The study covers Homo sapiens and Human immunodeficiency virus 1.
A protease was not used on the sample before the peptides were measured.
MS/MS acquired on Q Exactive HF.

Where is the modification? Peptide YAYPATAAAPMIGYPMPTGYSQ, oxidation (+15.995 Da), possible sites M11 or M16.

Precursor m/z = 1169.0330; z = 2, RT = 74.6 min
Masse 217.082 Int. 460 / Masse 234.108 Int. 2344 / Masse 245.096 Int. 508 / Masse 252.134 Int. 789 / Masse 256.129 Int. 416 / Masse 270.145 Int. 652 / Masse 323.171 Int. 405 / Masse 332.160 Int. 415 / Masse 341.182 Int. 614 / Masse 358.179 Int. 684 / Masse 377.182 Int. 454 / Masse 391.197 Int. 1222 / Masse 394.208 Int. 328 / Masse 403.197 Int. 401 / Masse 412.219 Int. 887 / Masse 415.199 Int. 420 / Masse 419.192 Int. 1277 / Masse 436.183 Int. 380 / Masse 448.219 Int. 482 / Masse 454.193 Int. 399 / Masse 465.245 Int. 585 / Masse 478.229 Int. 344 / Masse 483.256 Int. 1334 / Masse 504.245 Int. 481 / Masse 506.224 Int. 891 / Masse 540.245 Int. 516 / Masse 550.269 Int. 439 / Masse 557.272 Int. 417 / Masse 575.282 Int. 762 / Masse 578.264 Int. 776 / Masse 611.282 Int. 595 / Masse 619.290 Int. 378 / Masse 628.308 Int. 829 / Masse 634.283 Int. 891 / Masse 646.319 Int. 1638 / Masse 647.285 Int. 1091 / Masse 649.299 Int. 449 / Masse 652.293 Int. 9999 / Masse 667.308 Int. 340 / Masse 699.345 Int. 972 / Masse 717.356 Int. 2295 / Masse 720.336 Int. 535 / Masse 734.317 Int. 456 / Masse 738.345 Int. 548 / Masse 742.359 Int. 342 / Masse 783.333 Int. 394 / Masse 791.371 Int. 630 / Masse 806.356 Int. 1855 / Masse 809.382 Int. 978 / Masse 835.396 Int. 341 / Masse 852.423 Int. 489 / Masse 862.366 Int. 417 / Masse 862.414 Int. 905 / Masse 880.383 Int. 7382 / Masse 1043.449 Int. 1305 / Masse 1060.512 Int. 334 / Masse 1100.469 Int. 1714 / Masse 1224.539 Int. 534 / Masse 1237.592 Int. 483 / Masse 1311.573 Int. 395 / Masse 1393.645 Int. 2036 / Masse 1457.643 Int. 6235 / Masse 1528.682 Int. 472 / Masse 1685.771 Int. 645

The modification is on M11: YAYPATAAAPM[+15.9949]IGYPMPTGYSQ. Evidence: y8 at 880.383, y9 at 1043.449 and y10 at 1100.469. Fits M11. Does not fit M16.

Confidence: 99%
Peak annotations: y2-NH3 217.082, y2 234.108, PM[+15.9949] internal 245.096, PAT-H2O internal 252.134, PTG internal 256.129, PAT internal 270.145, AYP internal 332.160, PATA internal 341.182, PM[+15.9949]I internal 358.179, AYPA internal 403.197, PATAA internal 412.219, PM[+15.9949]IG internal 415.199, PTGY internal 419.192, y4-H2O 436.183, y4 454.193, PATAAA internal 483.256, PTGYS internal 506.224, PM[+15.9949]IGY internal 578.264, y6-H2O 634.283, PMPTGY internal 647.285, b6-H2O 649.299, y6 652.293, b6 667.308, b7-H2O 720.336, b7 738.345, y7 783.333, b8-H2O 791.371, b8 809.382, b9-H2O 862.414, y8 880.383, y9 1043.449, b11-CH4SO 1060.512, y10 1100.469, b12 1237.592, y13-CH4SO 1393.645, y13 1457.643, y14 1528.682, b16 1685.771